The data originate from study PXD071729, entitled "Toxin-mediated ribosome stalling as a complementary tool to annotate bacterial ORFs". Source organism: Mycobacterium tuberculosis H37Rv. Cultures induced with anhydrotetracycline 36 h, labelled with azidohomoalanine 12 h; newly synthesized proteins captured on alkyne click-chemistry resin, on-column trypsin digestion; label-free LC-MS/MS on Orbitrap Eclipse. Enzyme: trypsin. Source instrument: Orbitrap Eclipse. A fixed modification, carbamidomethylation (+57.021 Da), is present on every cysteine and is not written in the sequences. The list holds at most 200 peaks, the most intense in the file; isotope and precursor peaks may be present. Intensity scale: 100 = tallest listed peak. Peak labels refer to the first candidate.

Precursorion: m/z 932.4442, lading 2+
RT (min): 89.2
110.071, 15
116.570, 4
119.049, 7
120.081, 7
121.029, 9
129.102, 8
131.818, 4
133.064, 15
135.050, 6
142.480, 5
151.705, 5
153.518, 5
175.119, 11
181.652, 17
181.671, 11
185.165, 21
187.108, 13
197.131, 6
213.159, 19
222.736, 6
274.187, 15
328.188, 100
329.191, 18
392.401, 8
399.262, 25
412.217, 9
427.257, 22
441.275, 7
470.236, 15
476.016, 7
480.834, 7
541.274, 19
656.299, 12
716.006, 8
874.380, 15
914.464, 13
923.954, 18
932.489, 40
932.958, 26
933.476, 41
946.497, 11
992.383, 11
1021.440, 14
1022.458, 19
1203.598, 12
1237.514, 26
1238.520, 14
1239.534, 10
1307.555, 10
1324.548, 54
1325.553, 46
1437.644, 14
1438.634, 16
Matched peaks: H immonium at 110.071 | F immonium at 120.081 | y1-H2O at 129.102 | a2 at 185.165 | b2 at 213.159 | b3 at 328.188 | b3 isotope at 329.191 | a4 at 399.262 | b4 at 427.257 | LDVI internal at 441.275 | y4 at 470.236 | y5 at 541.274 | y6 at 656.299 | y8 at 874.380 | y9 at 1021.440 | y11 at 1237.514 | y11 isotope at 1238.520 | y11 2nd isotope at 1239.534 | y12 at 1324.548 | y12 isotope at 1325.553 | y13 at 1437.644
Suggested sequence: VLDVISSEFSMDAHADK
Match probability: 99%
Also possible: none in contention
Modified residues: none
Precursor mass error: +1.0 ppm
Intensity explained: 55%
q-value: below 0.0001
Taxon: Mycobacterium tuberculosis
Precursor neutral mass: 1862.874 Da
Order taken from the database: V1-L2, S7-E8, S10-M11, H14-K17